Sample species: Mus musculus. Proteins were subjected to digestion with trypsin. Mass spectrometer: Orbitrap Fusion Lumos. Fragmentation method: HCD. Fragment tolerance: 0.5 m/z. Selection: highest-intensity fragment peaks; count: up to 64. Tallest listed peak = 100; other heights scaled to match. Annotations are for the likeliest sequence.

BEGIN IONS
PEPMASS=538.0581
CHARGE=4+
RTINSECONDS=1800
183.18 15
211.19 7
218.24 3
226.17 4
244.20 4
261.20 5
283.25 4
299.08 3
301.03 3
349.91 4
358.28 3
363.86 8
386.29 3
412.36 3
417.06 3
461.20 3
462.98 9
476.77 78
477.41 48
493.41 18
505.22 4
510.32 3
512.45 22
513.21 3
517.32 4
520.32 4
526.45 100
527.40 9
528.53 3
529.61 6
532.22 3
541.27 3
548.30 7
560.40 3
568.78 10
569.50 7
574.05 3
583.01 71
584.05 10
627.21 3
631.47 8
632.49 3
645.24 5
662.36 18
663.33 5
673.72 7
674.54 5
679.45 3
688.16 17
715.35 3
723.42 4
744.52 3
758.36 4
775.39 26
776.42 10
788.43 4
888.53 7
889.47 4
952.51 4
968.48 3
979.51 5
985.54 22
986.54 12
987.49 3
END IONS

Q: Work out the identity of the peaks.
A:
y2 218.24
y4 461.20
y5 548.30
y6 662.36
y7 775.39
y8 888.53
y9 985.54
y9(2+) 493.41
b3 412.36
b8 952.51
b8(2+) 476.77
b10(2+) 583.01
b11(2+) 631.47
b12(2+) 688.16
b13(2+) 744.52
y7-NH3 758.36
b9(2+) or b4 526.45
y6 isotope 663.33
y7 isotope 776.42
y8 isotope 889.47
y9 isotope 986.54

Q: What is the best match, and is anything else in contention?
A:
- RRVNSLPEVLPILNSNEAK - 99%

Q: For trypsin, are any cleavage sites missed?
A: The peptide has 2, after R1 and R2.